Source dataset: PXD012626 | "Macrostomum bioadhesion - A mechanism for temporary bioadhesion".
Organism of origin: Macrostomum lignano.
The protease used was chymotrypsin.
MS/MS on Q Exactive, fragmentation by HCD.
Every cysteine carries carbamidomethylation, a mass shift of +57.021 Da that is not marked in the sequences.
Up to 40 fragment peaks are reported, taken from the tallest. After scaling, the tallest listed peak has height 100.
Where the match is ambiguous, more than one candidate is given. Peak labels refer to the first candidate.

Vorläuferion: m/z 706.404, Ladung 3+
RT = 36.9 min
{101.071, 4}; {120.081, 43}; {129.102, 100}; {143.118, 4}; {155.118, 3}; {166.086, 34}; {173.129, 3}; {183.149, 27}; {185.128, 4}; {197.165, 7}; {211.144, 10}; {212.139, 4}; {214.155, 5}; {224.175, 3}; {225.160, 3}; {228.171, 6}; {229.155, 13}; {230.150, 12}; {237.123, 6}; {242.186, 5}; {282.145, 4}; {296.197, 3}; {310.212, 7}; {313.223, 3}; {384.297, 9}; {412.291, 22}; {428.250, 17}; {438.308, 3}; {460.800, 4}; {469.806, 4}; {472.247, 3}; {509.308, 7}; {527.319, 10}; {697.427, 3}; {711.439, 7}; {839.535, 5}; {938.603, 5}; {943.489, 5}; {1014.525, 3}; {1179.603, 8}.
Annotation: 120.08 = immonium F, 166.09 = y1, 412.29 = b4, 428.25 = int. PTTK, 527.32 = int. PTTKV, 384.30 = a4, 1179.60 = y10, 310.21 = int. VPI, 711.44 = b7, 237.12 = y2, 839.54 = b8, 938.60 = b9, 242.19 = b2, 460.80 = b9-H2O++, 469.81 = b9++, 313.22 = b3, 438.31 = int. KVPI, 296.20 = b3-NH3, 224.18 = b2-H2O, 225.16 = b2-NH3
Interpretation: KLAVPTTKVPIVKFENDAF
How sure: very likely
Mods: none; Chemical formula: C100H161N23O27; Intensity explained: 47%; Bonds covered: 8 of 18; Neutral mass: 2116.190 Da; Order not shown by the fragments: K1-L2, P5-T7, P10-D17